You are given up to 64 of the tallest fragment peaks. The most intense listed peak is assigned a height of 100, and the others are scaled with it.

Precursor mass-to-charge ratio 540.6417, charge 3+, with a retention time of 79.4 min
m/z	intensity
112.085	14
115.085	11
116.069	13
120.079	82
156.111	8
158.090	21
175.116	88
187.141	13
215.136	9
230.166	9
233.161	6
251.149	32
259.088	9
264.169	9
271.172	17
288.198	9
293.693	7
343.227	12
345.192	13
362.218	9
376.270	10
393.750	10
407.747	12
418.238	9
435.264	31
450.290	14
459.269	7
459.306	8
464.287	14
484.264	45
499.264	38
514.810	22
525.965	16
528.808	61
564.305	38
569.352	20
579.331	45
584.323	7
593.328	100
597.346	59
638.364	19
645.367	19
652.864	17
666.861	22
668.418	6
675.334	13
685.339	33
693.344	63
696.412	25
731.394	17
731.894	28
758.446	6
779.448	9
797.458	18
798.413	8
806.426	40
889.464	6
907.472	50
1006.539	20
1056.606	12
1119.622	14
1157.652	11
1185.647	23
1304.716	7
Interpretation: [TMT6plex]-DRLVTLEEFLR
Estimated confidence: confident
Other contenders: none
Modified residues: a TMT 6/10/11-plex tag on the N-terminus | Monoisotopic mass: 1618.9245 Da | Source protein: Nucleobindin-2 (Nucb2, P81117) | Location: 310-320 | Order taken from the database: none
Annotated peaks: 112.09 [immonium R-NH3] | 120.08 [immonium F] | 158.09 [y1-NH3] | 175.12 [y1] | 187.14 [int. TL-CO] | 215.14 [int. TL] | 230.17 [tag ion] | 251.15 [b2(2+)] | 259.09 [int. EE] | 271.17 [y2-NH3] | 288.20 [y2] | 345.19 [b1] | 407.75 [b5(2+)] | 418.24 [y3-NH3] | 435.26 [y3] | 464.29 [b6(2+)] | 484.26 [b2-NH3] | 528.81 [b7(2+)] | 564.31 [y4] | 584.32 [b8-H2O(2+)] | 593.33 [b8(2+)] | 597.35 [b3-NH3] | 638.36 [y10(2+)] | 666.86 [b9(2+)] | 675.33 [y5-H2O] | 693.34 [y5] | 696.41 [b4-NH3] | 797.46 [b5-NH3] | 806.43 [y6] | 889.46 [y7-H2O] | 907.47 [y7] | 1006.54 [y8] | 1056.61 [b7] | 1119.62 [y9] | 1157.65 [a8] | 1185.65 [b8]

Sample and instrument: The sample is from Mus musculus. Sample conditions: run type: fraction series; material: striatum; mixed conditions: vehicle + L-dopa and sitagliptin + L-dopa; fraction: fraction 07. Proteins were subjected to digestion with trypsin. MS2 spectra: HCD, acquired on Orbitrap Exploris 240.